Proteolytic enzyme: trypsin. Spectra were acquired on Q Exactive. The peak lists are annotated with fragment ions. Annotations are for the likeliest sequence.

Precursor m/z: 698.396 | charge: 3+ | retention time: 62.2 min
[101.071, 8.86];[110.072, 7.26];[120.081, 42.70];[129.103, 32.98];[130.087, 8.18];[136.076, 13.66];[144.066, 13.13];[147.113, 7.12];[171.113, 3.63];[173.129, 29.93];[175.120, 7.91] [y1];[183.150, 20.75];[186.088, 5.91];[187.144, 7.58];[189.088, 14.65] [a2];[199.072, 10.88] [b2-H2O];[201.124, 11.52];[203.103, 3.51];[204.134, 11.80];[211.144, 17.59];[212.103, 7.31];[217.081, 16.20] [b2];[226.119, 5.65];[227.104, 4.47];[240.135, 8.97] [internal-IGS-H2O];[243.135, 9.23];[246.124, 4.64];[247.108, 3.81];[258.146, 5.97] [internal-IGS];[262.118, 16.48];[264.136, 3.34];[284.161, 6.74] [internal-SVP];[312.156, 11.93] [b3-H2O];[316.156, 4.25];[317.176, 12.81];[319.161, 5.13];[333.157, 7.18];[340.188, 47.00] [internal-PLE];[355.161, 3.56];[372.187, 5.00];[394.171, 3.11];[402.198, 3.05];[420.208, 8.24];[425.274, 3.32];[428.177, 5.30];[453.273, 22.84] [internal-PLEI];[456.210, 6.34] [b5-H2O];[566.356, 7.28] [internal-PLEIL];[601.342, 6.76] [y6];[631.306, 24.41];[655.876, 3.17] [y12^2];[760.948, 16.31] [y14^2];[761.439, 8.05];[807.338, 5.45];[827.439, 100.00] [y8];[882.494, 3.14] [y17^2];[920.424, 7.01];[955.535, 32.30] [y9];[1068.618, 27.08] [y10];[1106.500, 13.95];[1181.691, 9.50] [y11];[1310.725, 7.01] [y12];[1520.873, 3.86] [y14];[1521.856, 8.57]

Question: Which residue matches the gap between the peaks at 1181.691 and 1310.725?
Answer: gap=129.034; residue=glutamate (E); residue mass=129.043

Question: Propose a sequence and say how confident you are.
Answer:
1. DTIGSVPLEILKPEVAAANR, probability 0.99

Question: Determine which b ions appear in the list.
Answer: b2.

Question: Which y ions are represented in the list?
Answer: y1, y6, y8, y9, y10, y11, y12, y14 and y17.

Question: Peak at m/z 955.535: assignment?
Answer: m/z 955.535 represents y9, namely the last 9 residues (KPEVAAANR), charge 1+.

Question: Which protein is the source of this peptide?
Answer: Alpha/beta hydrolase fold-3 domain-containing protein (HMPREF9195_01265, A0AA87NML0, Treponema medium), residues 50 to 69.